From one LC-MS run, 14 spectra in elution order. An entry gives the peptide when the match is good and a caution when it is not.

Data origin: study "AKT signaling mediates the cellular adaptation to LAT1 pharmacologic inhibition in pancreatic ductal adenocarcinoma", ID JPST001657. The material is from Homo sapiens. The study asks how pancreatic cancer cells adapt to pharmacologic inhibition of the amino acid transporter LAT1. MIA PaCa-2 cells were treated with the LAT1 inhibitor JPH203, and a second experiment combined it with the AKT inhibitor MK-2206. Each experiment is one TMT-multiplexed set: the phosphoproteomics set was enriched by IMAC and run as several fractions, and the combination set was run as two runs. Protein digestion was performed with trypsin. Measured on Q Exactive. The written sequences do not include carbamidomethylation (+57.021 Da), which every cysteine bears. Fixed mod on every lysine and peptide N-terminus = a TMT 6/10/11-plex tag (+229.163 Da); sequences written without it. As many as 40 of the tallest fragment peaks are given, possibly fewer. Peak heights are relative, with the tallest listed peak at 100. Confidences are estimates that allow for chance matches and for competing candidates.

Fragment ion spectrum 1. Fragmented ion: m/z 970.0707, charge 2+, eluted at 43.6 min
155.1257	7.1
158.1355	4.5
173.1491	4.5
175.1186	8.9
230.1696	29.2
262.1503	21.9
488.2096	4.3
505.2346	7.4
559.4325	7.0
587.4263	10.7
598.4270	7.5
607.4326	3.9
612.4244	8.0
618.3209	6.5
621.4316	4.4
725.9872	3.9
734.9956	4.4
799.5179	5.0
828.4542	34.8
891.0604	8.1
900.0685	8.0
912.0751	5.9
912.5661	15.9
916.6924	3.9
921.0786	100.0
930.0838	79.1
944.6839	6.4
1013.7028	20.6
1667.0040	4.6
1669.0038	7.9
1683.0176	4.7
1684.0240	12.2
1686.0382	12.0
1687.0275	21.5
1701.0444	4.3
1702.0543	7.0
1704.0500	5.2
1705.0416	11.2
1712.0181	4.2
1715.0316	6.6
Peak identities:
| m/z | ion |
|---|---|
| 175.1186 | y1 |
| 262.1503 | y2 |
| 505.2346 | y4 |
| 618.3209 | y5 |
| 828.4542 | y7 |
| 587.4263 | b1 |
| 944.6839 | b2 |
| 488.2096 | y4-NH3 |
| 1013.7028 | b3-H3PO4 |
| 612.4244 | b5-H3PO4^2 |
| 725.9872 | b7-H3PO4^2 |
| 559.4325 | a1 |
| 916.6924 | a2 |
| 921.0786 | precursor-H3PO4^2 |
| 230.1696 | whole tag |
Plausible peptides:
1. KKS(+79.97)PIINESR [0.99]
Share of listed intensity explained: 51%; Cleavages seen: 7 of 9

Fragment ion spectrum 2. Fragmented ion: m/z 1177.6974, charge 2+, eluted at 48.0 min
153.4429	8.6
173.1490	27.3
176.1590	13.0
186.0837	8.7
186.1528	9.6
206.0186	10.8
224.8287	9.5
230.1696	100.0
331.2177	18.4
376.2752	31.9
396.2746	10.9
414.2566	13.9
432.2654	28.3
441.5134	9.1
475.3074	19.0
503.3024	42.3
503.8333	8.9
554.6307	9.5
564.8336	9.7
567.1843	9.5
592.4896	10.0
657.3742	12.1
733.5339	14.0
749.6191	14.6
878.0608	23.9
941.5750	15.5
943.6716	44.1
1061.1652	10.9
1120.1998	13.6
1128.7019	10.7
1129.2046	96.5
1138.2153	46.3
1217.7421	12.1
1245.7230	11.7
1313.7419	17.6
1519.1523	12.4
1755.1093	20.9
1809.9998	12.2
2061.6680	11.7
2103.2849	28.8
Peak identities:
| m/z | ion |
|---|---|
| 376.2752 | y1 |
| 733.5339 | y2 |
| 943.6716 | y4 |
| 331.2177 | b1 |
| 432.2654 | b2 |
| 503.3024 | b3 |
| 414.2566 | b2-H2O |
| 1313.7419 | b9-H3PO4 |
| 657.3742 | b9-H3PO4^2 |
| 475.3074 | a3 |
| 1128.7019 | precursor-H3PO4^2 |
| 230.1696 | whole tag |
Plausible peptides:
1. TTAPTEGKS(+79.97)PLKK [0.95]
Share of listed intensity explained: 42%; Cleavages seen: 6 of 12

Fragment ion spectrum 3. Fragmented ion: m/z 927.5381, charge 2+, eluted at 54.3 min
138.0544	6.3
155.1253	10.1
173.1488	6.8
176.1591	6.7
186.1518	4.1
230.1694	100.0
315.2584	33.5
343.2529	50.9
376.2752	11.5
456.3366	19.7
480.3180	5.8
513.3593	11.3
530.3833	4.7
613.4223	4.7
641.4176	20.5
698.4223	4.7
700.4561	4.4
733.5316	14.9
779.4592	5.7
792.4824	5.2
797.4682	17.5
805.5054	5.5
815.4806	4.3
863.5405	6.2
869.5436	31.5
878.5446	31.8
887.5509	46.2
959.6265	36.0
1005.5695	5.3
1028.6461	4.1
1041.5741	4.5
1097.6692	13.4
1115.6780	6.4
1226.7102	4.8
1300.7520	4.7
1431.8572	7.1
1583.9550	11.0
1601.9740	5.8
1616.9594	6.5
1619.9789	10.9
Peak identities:
| m/z | ion |
|---|---|
| 376.2752 | y1 |
| 733.5316 | y2 |
| 959.6265 | y4 |
| 343.2529 | b1 |
| 456.3366 | b2 |
| 513.3593 | b3 |
| 641.4176 | b4 |
| 1028.6461 | y5-H3PO4 |
| 1115.6780 | y6-H3PO4 |
| 1300.7520 | y8-H3PO4 |
| 797.4682 | b6-H3PO4 |
| 315.2584 | a1 |
| 613.4223 | a4 |
| 878.5446 | precursor-H3PO4^2 |
| 230.1694 | whole tag |
Plausible peptides:
1. ILGQSS(+79.97)PEKK [0.98]
Share of listed intensity explained: 62%; Cleavages seen: 7 of 9

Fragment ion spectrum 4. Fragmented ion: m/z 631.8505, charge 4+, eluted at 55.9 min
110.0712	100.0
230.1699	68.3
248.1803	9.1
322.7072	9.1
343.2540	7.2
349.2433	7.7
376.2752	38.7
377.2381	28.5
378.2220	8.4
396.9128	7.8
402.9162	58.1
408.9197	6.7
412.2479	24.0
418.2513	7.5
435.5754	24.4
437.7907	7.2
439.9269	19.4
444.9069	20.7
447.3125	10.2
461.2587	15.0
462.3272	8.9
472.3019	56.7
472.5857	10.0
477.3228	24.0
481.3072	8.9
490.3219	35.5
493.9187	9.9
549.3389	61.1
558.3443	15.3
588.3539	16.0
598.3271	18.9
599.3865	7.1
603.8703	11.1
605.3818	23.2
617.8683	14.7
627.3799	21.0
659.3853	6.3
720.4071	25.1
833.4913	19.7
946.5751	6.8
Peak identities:
| m/z | ion |
|---|---|
| 376.2752 | y1 |
| 477.3228 | y2 |
| 605.3818 | y3 |
| 720.4071 | y4 |
| 833.4913 | y5 |
| 946.5751 | y6 |
| 343.2540 | b1 |
| 437.7907 | b4^2 |
| 598.3271 | b7^2 |
| 444.9069 | b8^3 |
| 493.9187 | b9^3 |
| 588.3539 | y3-NH3 |
| 472.3019 | b5-H3PO4^2 |
| 549.3389 | b7-H3PO4^2 |
| 617.8683 | b8-H3PO4^2 |
| 110.0712 | Imm-H |
| 230.1699 | whole tag |
Plausible peptides:
1. ISSKS(+79.97)PGHM(+15.99)VILDQTK [0.95]
Share of listed intensity explained: 59%; Cleavages seen: 11 of 15

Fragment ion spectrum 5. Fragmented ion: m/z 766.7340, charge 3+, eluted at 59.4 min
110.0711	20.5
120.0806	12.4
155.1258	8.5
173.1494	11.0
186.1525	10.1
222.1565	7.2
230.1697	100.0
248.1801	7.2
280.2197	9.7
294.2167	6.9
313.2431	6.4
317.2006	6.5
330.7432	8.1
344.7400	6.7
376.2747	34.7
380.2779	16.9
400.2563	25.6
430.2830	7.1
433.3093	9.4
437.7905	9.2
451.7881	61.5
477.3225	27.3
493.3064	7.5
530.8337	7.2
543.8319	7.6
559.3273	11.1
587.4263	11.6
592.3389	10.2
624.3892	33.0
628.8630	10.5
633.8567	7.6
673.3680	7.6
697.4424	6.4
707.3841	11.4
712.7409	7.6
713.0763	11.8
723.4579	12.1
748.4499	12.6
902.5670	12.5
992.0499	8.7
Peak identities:
| m/z | ion |
|---|---|
| 376.2747 | y1 |
| 477.3225 | y2 |
| 624.3892 | y3 |
| 723.4579 | y4 |
| 587.4263 | b1 |
| 294.2167 | b1^2 |
| 344.7400 | b2^2 |
| 902.5670 | b4 |
| 451.7881 | b4^2 |
| 120.0806 | Imm-F |
| 230.1697 | whole tag |
Plausible peptides:
1. KTVDM(+15.99)ES(+79.97)TEVFTK [0.55]
2. KTVDM(+15.99)EST(+79.97)EVFTK [0.40]

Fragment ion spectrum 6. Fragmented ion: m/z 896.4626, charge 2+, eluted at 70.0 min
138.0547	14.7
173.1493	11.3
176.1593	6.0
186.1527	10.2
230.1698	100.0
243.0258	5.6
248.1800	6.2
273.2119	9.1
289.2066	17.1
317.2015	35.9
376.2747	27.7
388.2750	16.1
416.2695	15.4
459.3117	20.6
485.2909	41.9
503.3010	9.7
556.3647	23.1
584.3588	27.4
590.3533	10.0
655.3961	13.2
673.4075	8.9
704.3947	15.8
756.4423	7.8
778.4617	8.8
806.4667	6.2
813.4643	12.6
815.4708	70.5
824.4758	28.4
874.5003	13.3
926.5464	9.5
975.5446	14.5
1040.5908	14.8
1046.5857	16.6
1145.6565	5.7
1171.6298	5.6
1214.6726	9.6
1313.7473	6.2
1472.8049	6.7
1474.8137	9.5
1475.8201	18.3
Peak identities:
| m/z | ion |
|---|---|
| 376.2747 | y1 |
| 317.2015 | b1 |
| 416.2695 | b2 |
| 503.3010 | b3 |
| 673.4075 | b5 |
| 459.3117 | y2-CH4SO |
| 590.3533 | y3-CH4SO |
| 704.3947 | y4-CH4SO |
| 874.5003 | y6-CH4SO |
| 485.2909 | b3-H2O |
| 584.3588 | b4-H2O |
| 655.3961 | b5-H2O |
| 756.4423 | b6-H3PO4 |
| 813.4643 | b7-H3PO4 |
| 926.5464 | b8-H3PO4 |
| 1040.5908 | b9-H3PO4 |
| 1171.6298 | b10-H3PO4 |
| 289.2066 | a1 |
| 388.2750 | a2 |
| 230.1698 | whole tag |
Plausible peptides:
1. SVSVAT(+79.97)GLNMM(+15.99)K [0.65]
2. SVS(+79.97)VATGLNMM(+15.99)K [0.25]
3. SVSVAT(+79.97)GLNM(+15.99)MK [0.05]

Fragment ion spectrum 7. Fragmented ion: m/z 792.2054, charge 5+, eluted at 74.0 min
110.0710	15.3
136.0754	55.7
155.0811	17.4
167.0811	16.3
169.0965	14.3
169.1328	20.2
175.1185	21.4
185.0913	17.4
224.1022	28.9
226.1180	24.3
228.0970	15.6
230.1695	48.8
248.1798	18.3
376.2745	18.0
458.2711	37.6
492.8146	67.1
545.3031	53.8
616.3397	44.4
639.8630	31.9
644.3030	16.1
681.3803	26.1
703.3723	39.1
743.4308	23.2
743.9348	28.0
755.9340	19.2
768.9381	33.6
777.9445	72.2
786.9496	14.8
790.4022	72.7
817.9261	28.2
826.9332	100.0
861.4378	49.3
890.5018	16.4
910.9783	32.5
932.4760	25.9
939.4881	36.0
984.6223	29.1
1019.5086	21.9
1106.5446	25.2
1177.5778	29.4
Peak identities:
| m/z | ion |
|---|---|
| 175.1185 | y1 |
| 458.2711 | y4 |
| 545.3031 | y5 |
| 616.3397 | y6 |
| 703.3723 | y7 |
| 790.4022 | y8 |
| 861.4378 | y9 |
| 932.4760 | y10 |
| 1019.5086 | y11 |
| 1106.5446 | y12 |
| 1177.5778 | y13 |
| 639.8630 | b7^2 |
| 826.9332 | b11^2 |
| 910.9783 | b13^2 |
| 939.4881 | b14^2 |
| 984.6223 | b5-H3PO4 |
| 492.8146 | b5-H3PO4^2 |
| 681.3803 | b8-H2O^2 |
| 777.9445 | b11-H3PO4^2 |
| 817.9261 | b11-H2O^2 |
| 890.5018 | b14-H3PO4^2 |
| 155.0811 | internal GP |
| 167.0811 | internal PS-H2O |
| 169.0965 | internal PA |
| 185.0913 | internal PS |
| 226.1180 | internal PAG |
| 136.0754 | Imm-Y |
| 230.1695 | whole tag |
Plausible peptides:
1. INKTS(+79.97)PVTASDPAGPSYAAATLQASSAASSASPVSR [0.75]
2. INKT(+79.97)SPVTASDPAGPSYAAATLQASSAASSASPVSR [0.15]

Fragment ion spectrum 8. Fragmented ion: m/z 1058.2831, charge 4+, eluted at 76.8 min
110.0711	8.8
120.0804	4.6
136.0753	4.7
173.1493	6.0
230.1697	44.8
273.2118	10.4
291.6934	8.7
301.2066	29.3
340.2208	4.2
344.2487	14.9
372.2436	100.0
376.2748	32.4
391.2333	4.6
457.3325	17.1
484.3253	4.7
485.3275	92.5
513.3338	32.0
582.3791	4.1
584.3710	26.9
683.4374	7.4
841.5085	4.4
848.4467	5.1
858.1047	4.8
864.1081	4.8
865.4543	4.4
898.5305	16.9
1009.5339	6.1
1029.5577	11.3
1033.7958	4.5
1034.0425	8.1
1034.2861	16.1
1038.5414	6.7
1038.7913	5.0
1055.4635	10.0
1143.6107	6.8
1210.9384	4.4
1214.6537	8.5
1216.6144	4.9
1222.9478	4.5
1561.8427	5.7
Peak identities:
| m/z | ion |
|---|---|
| 376.2748 | y1 |
| 513.3338 | y2 |
| 584.3710 | y3 |
| 683.4374 | y4 |
| 841.5085 | y6 |
| 898.5305 | y7 |
| 1143.6107 | y9 |
| 1214.6537 | y10 |
| 1561.8427 | y13 |
| 301.2066 | b1 |
| 372.2436 | b2 |
| 485.3275 | b3 |
| 582.3791 | b4 |
| 848.4467 | b13^2 |
| 273.2118 | a1 |
| 344.2487 | a2 |
| 457.3325 | a3 |
| 1033.7958 | precursor-H3PO4^4 |
| 391.2333 | internal PPPV |
| 110.0711 | Imm-H |
| 120.0804 | Imm-F |
| 136.0753 | Imm-Y |
| 230.1697 | whole tag |
| 1034.0425 | precursor-H3PO4^4 isotope |
| 1034.2861 | precursor-H3PO4^4 2nd isotope |
Plausible peptides:
1. AAIPPPVYEEQDRPRS(+79.97)PTGPSNSFLANMGGTVAHK [0.60]
2. AAIPPPVYEEQDRPRSPTGPS(+79.97)NSFLANMGGTVAHK [0.10]
3. AAIPPPVYEEQDRPRSPTGPSNS(+79.97)FLANMGGTVAHK [0.10]
4. AAIPPPVYEEQDRPRSPT(+79.97)GPSNSFLANMGGTVAHK [0.10]

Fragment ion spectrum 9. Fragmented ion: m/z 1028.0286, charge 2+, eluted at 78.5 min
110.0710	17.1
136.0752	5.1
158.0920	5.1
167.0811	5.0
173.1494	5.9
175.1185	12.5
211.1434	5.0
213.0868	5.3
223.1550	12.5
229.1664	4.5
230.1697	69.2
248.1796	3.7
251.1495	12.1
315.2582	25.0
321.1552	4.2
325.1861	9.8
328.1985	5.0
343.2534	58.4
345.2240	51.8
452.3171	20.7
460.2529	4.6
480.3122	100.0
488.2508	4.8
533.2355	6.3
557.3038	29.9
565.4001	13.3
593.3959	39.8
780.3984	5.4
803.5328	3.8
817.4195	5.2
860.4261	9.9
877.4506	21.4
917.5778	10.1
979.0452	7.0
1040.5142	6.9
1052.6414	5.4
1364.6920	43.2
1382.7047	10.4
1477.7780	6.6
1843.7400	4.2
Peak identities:
| m/z | ion |
|---|---|
| 175.1185 | y1 |
| 345.2240 | y3 |
| 460.2529 | y4 |
| 557.3038 | y5 |
| 343.2534 | b1 |
| 480.3122 | b2 |
| 593.3959 | b3 |
| 803.5328 | b5 |
| 917.5778 | b6 |
| 158.0920 | y1-NH3 |
| 328.1985 | y3-NH3 |
| 780.3984 | y8-H3PO4 |
| 877.4506 | y9-H3PO4 |
| 1040.5142 | y10-H3PO4 |
| 1364.6920 | y13-H3PO4 |
| 1477.7780 | y14-H3PO4 |
| 315.2582 | a1 |
| 452.3171 | a2 |
| 565.4001 | a3 |
| 979.0452 | precursor-H3PO4^2 |
| 211.1434 | internal LP |
| 213.0868 | internal PD |
| 223.1550 | internal HL-CO |
| 251.1495 | internal HL |
| 325.1861 | internal PLN |
| 488.2508 | internal PLNY |
| 110.0710 | Imm-H |
| 136.0752 | Imm-Y |
| 230.1697 | whole tag |
Plausible peptides:
1. IHLPLNYPPGS(+79.97)PDLGR [0.90]
Share of listed intensity explained: 90%; Cleavages seen: 9 of 15

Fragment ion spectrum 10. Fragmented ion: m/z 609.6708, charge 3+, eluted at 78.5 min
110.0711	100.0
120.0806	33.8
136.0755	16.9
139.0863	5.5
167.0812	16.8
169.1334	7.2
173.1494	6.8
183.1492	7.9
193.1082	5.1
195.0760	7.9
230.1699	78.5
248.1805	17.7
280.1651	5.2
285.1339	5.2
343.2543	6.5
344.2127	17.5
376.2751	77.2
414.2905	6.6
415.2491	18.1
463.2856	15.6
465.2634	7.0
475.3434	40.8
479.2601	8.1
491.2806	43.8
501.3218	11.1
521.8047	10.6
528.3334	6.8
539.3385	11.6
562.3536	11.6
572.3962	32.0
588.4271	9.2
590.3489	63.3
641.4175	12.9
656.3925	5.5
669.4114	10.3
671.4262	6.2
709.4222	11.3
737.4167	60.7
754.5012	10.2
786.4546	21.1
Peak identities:
| m/z | ion |
|---|---|
| 376.2751 | y1 |
| 475.3434 | y2 |
| 572.3962 | y3 |
| 344.2127 | b1 |
| 491.2806 | b2 |
| 590.3489 | b3 |
| 737.4167 | b4 |
| 641.4175 | y4-H3PO4 |
| 754.5012 | y5-H3PO4 |
| 479.2601 | b6-H2O^2 |
| 463.2856 | a2 |
| 562.3536 | a3 |
| 709.4222 | a4 |
| 285.1339 | internal FH |
| 110.0711 | Imm-H |
| 120.0806 | Imm-F |
| 230.1699 | whole tag |
Plausible peptides:
1. NFVFHTLS(+79.97)PVK [0.85]
2. NFVFHT(+79.97)LSPVK [0.10]
Share of listed intensity explained: 73%; Cleavages seen: 7 of 10

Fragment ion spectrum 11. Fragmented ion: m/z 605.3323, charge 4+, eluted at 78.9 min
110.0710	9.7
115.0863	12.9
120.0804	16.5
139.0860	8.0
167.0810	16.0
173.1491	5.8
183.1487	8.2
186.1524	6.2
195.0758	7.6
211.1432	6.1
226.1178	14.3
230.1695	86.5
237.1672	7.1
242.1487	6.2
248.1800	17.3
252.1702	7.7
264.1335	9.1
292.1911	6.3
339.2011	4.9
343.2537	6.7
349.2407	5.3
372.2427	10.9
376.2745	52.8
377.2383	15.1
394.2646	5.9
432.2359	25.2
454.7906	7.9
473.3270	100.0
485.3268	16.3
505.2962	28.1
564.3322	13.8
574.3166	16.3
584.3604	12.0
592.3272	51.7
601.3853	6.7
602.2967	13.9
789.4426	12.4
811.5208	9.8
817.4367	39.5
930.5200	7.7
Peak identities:
| m/z | ion |
|---|---|
| 376.2745 | y1 |
| 473.3270 | y2 |
| 237.1672 | y2^2 |
| 601.3853 | y3 |
| 811.5208 | y5 |
| 454.7906 | y6^2 |
| 377.2383 | b1 |
| 505.2962 | b2 |
| 592.3272 | b3 |
| 817.4367 | b5 |
| 930.5200 | b6 |
| 584.3604 | y3-NH3 |
| 574.3166 | b3-H2O |
| 349.2407 | a1 |
| 564.3322 | a3 |
| 789.4426 | a5 |
| 183.1487 | internal PL-CO |
| 211.1432 | internal PL |
| 226.1178 | internal PQ |
| 242.1487 | internal QI |
| 339.2011 | internal PQI |
| 120.0804 | Imm-F |
| 230.1695 | whole tag |
Plausible peptides:
1. FQSPQIQATIS(+79.97)PPLQPK [0.70]
2. FQSPQIQAT(+79.97)ISPPLQPK [0.20]

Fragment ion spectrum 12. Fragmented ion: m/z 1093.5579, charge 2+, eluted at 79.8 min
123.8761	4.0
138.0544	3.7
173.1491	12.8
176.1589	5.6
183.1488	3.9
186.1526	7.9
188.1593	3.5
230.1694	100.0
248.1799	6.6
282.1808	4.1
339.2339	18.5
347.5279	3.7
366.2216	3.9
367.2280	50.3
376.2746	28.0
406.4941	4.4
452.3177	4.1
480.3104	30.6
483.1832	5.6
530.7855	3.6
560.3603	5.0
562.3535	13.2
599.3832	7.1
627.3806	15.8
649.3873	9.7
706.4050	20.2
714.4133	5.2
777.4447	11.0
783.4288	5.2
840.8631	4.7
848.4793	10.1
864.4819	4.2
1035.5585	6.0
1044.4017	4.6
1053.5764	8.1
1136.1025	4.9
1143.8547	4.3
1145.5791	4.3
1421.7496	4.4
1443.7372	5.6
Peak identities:
| m/z | ion |
|---|---|
| 376.2746 | y1 |
| 562.3535 | y2 |
| 649.3873 | y3 |
| 706.4050 | y4 |
| 777.4447 | y5 |
| 848.4793 | y6 |
| 367.2280 | b1 |
| 480.3104 | b2 |
| 627.3806 | b3 |
| 714.4133 | b4 |
| 783.4288 | b5-H3PO4 |
| 339.2339 | a1 |
| 452.3177 | a2 |
| 599.3832 | a3 |
| 230.1694 | whole tag |
Plausible peptides:
1. HLFSS(+79.97)TENLAAGSWK [0.65]
2. HLFSST(+79.97)ENLAAGSWK [0.30]

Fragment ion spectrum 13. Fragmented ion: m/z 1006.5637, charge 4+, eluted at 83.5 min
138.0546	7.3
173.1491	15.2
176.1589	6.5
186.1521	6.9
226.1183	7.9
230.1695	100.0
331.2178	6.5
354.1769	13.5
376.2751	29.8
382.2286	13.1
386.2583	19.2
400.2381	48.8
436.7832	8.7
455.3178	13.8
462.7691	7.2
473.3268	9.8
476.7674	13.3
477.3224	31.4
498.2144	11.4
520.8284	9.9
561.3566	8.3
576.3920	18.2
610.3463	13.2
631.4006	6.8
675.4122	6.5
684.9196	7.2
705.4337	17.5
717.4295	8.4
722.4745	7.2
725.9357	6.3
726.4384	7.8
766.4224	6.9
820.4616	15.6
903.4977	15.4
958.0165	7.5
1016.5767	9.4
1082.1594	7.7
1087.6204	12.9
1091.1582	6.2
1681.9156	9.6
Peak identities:
| m/z | ion |
|---|---|
| 376.2751 | y1 |
| 477.3224 | y2 |
| 576.3920 | y3 |
| 705.4337 | y4 |
| 820.4616 | y5 |
| 1087.6204 | y15^2 |
| 331.2178 | b1 |
| 498.2144 | b2 |
| 476.7674 | b4^2 |
| 610.3463 | b7^2 |
| 903.4977 | y6-CH4SO |
| 1016.5767 | y7-CH4SO |
| 400.2381 | b2-H3PO4 |
| 561.3566 | b7-H3PO4^2 |
| 675.4122 | b9-H3PO4^2 |
| 725.9357 | b10-H3PO4^2 |
| 226.1183 | internal PQ |
| 354.1769 | internal PQQ |
| 455.3178 | internal PK |
| 631.4006 | internal TTAK |
| 722.4745 | internal PKPAV |
| 230.1695 | whole tag |
| 726.4384 | b10-H3PO4^2 isotope |
Plausible peptides:
1. TS(+79.97)PKPAVVETVTTAKPQQIQALM(+15.99)DEVTK [0.90]
Share of listed intensity explained: 73%; Cleavages seen: 10 of 27

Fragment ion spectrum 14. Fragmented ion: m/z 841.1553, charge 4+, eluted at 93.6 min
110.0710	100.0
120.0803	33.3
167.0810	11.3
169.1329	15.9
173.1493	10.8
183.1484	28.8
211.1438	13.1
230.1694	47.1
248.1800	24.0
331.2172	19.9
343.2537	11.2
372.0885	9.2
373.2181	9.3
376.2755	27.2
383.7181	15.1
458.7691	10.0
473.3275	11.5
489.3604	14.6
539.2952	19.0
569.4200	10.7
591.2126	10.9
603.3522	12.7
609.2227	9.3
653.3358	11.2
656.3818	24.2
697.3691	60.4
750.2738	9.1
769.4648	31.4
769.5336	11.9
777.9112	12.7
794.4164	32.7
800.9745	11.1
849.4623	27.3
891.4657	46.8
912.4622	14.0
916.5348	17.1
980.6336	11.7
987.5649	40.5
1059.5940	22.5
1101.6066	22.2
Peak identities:
| m/z | ion |
|---|---|
| 373.2181 | y3 |
| 331.2172 | b1 |
| 656.3818 | b4 |
| 769.4648 | b5 |
| 916.5348 | b6 |
| 987.5649 | b7 |
| 777.9112 | b12^2 |
| 912.4622 | b15^2 |
| 539.2952 | y5-H3PO4 |
| 697.3691 | y7-H3PO4 |
| 794.4164 | y8-H3PO4 |
| 891.4657 | y9-H3PO4 |
| 1101.6066 | y11-H3PO4 |
| 183.1484 | internal PL-CO |
| 211.1438 | internal PL |
| 609.2227 | internal PGDHSD |
| 110.0710 | Imm-H |
| 120.0803 | Imm-F |
| 230.1694 | whole tag |
Plausible peptides:
1. TPLDLFAHFGPEPGDHSDPLPPSAPS(+79.97)PTR [0.85]
Share of listed intensity explained: 66%; Cleavages seen: 8 of 28